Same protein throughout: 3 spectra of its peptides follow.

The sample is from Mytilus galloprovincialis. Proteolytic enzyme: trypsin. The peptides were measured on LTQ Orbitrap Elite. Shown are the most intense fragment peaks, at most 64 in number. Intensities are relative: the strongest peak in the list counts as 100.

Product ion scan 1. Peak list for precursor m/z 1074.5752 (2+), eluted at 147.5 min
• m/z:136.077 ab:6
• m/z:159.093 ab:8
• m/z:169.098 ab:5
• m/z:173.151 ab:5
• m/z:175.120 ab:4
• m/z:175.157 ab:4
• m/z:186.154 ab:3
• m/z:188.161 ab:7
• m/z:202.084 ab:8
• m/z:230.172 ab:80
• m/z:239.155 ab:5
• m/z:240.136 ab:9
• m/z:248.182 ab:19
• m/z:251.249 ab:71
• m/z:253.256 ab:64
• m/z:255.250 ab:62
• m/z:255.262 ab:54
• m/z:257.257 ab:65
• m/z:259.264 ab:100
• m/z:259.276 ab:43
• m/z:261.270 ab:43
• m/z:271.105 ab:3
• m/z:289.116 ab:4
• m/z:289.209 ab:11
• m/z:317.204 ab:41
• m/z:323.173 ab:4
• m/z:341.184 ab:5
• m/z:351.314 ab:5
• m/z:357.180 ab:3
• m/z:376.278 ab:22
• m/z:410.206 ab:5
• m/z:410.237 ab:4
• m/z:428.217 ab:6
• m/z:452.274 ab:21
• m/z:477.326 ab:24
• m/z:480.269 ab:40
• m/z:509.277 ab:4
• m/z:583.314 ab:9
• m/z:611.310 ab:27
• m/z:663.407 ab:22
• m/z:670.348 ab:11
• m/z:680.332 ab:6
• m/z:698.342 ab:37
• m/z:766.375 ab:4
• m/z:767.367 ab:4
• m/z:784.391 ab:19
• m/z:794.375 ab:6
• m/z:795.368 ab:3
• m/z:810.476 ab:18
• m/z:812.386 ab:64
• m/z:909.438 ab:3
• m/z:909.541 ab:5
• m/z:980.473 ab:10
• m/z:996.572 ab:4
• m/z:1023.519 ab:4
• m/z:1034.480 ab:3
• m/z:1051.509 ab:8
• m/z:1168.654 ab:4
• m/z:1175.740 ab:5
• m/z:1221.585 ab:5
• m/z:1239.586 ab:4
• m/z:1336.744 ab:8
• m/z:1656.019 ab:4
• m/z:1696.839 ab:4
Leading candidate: (tmt)-SYMSNPAATSVFWTK(tmt) - almost certain
Marked peaks: {"whole tag": 230.172, "b5": 812.386, "b1": 317.204, "b2": 480.269, "b4": 698.342, "b3": 611.310, "y2": 477.326, "y1": 376.278, "y3": 663.407, "a2": 452.274, "a5": 784.391, "y4": 810.476, "a1": 289.209, "a4": 670.348, "b7": 980.473, "int. PAA": 240.136, "a3": 583.314, "y10": 1336.744, "imm. W": 159.093, "b8": 1051.509, "int. PAATS": 428.217, "imm. Y": 136.077, "b5-H2O": 794.375, "b4-H2O": 680.332, "int. PAAT": 341.184, "b10-H2O": 1221.585, "y5": 909.541, "y8": 1168.654, "b10": 1239.586, "a8": 1023.519, "y6": 996.572, "b5-NH3": 795.368, "b6": 909.438, "b8-NH3": 1034.480}

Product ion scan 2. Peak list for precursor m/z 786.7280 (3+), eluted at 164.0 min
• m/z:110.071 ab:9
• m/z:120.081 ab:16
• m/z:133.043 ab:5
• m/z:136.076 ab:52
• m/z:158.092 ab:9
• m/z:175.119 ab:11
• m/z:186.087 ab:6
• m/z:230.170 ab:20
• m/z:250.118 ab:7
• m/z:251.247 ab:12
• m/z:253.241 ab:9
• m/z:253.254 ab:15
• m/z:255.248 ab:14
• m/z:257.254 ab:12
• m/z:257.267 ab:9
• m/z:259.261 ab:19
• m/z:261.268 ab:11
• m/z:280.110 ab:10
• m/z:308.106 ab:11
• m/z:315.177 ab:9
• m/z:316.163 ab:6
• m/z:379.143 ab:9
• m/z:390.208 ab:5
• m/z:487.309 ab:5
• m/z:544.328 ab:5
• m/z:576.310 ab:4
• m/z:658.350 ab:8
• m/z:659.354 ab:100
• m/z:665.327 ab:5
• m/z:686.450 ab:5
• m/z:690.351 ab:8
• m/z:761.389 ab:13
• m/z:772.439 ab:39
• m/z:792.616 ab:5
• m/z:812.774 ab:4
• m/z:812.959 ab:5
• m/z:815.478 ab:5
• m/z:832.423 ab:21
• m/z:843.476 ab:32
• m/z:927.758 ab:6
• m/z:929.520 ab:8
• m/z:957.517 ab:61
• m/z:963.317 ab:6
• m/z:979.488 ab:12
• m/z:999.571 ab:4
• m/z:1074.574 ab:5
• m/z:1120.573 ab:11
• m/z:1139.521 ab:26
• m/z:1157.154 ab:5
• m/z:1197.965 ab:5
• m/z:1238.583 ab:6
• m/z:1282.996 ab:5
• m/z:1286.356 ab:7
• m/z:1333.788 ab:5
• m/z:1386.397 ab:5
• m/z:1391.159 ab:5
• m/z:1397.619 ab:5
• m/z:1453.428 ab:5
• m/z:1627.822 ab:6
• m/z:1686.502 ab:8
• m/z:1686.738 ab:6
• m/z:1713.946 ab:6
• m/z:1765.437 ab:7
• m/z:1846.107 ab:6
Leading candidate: (tmt)-IGSGDIANYVC(cam)FAANSVGTGR - almost certain
Marked peaks: {"b5": 659.354, "b8": 957.517, "imm. Y": 136.076, "b6": 772.439, "b7": 843.476, "y11": 1139.521, "y9": 832.423, "whole tag": 230.170, "imm. F": 120.081, "y8": 761.389, "y10": 979.488, "b9": 1120.573, "y1": 175.119, "int. C(cam)F": 308.106, "int. C(cam)F-CO": 280.110, "y1-NH3": 158.092, "y3-H2O": 315.177, "int. C(cam)FA": 379.143, "a8": 929.520, "y7": 690.351, "y12": 1238.583, "int. AN": 186.087, "y3-NH3": 316.163, "a7": 815.478, "y4": 390.208, "b3": 487.309, "imm. C(cam)": 133.043, "b4": 544.328, "y6": 576.310}

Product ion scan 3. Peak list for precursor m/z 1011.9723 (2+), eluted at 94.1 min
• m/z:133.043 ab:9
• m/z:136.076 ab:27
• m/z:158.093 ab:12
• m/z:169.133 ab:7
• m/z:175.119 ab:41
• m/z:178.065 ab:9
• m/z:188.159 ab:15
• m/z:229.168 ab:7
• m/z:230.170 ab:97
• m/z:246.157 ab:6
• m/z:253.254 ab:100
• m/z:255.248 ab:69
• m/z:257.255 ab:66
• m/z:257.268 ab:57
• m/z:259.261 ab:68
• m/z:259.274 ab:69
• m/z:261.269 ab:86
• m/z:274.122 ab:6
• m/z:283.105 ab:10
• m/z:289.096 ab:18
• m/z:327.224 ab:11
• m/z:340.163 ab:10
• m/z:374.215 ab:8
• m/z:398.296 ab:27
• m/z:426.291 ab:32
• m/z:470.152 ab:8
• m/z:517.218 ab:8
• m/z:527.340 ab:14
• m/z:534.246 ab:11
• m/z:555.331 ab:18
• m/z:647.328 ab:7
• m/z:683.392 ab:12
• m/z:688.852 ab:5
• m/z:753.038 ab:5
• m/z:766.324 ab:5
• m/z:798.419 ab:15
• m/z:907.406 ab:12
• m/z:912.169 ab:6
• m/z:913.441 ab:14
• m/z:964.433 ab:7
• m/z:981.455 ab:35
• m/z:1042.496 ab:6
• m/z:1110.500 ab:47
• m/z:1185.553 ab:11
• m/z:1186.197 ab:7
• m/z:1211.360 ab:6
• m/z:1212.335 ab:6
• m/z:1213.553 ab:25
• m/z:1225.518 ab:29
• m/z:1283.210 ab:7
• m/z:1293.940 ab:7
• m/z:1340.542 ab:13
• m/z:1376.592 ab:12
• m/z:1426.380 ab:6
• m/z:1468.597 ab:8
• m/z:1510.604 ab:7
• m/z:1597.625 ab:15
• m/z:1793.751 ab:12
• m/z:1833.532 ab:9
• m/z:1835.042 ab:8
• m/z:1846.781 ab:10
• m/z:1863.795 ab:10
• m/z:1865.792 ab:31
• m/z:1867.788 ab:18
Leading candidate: (tmt)-PVEQDDEGNYIC(cam)QAR - almost certain
Marked peaks: {"whole tag": 230.170, "y9": 1110.500, "y1": 175.119, "y8": 981.455, "b2": 426.291, "y10": 1225.518, "imm. Y": 136.076, "a2": 398.296, "b9": 1213.553, "b3": 555.331, "b5": 798.419, "y13": 1597.625, "b6": 913.441, "a3": 527.340, "y11": 1340.542, "y7-NH3": 907.406, "b10": 1376.592, "y1-NH3": 158.093, "b4": 683.392, "b1": 327.224, "y4": 534.246, "a9": 1185.553, "imm. C(cam)": 133.043, "y12": 1468.597, "y3": 374.215, "y4-NH3": 517.218, "y8-NH3": 964.433, "y5": 647.328, "b7": 1042.496, "y2": 246.157}

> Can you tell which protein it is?
Hemicentin (MGAL_10B047027, A0A8B6FU41).